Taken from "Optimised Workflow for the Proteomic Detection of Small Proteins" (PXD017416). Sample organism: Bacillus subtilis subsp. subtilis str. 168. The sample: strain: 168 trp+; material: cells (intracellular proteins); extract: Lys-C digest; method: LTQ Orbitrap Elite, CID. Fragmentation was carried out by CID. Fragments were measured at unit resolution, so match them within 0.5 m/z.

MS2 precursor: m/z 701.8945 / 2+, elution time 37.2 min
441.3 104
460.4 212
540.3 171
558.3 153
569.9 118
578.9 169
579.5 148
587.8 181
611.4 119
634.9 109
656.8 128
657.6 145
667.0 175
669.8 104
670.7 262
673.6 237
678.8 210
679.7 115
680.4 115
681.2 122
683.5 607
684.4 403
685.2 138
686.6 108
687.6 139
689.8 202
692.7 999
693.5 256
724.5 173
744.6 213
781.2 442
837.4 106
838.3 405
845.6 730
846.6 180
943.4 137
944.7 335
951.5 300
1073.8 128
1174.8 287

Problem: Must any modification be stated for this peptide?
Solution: No, none.

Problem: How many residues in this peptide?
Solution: Its length is 13 residues.

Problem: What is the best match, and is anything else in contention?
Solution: VETEVTANVSLLK
P(correct): 0.99
Also possible: none in contention

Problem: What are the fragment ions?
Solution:
460.4 → y4
673.6 → y6
744.6 → y7
845.6 → y8
944.7 → y9
1073.8 → y10
1174.8 → y11
587.8 → y11 2+
558.3 → b5
943.4 → b9
441.3 → b4-H2O
540.3 → b5-H2O
692.7 → precursor-H2O 2+
846.6 → y8 isotope

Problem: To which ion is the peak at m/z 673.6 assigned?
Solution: The m/z 673.6 peak is y6, meaning the last 6 residues (NVSLLK), charge 1+.